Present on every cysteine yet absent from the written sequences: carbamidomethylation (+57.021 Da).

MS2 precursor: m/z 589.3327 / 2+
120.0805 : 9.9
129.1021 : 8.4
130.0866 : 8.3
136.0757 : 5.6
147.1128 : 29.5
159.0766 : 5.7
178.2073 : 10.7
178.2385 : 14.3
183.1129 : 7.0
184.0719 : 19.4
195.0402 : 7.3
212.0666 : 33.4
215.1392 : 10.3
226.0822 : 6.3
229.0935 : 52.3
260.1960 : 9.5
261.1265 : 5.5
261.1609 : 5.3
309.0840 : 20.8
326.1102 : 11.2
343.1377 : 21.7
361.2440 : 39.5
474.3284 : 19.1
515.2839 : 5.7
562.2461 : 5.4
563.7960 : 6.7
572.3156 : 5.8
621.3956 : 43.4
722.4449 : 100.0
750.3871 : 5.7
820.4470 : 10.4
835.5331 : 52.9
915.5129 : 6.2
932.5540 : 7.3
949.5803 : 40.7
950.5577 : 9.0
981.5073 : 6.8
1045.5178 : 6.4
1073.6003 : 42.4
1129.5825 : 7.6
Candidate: NNNLTFITLK
Assignment confidence: 0.99
Mods: none; Backbone bonds with an ion: 8 of 9; Neutral mass: 1176.651 Da; Residues whose order the peaks leave open: none
Peak assignments: y6 (722.44), y7 (835.53), b2 (229.09), y5 (621.40), y8 (949.58), y3 (361.24), b2-NH3 (212.07), y1 (147.11), b3 (343.14), y4 (474.33), b3-NH3 (326.11), int LT (215.14), F immonium (120.08), y2 (260.20), y1-H2O (129.10), y1-NH3 (130.09), y8-NH3 (932.55), int FI (261.16)

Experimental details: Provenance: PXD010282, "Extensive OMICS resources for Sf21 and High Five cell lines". The study covers Spodoptera frugiperda and Trichoplusia ni. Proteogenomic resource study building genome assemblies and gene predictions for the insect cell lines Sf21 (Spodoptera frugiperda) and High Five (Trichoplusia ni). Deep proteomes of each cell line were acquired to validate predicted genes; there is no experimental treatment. Recorded for this sample: strain: High Five; material: cells; extract: tryptic peptides, high pH reversed-phase prefractionated; method: MaxQuant Andromeda peak list, HCD FTMS. Protein digestion was performed with trypsin. These are deconvoluted peaks, so an ion of higher charge, the precursor included, can appear at its 1+ m/z.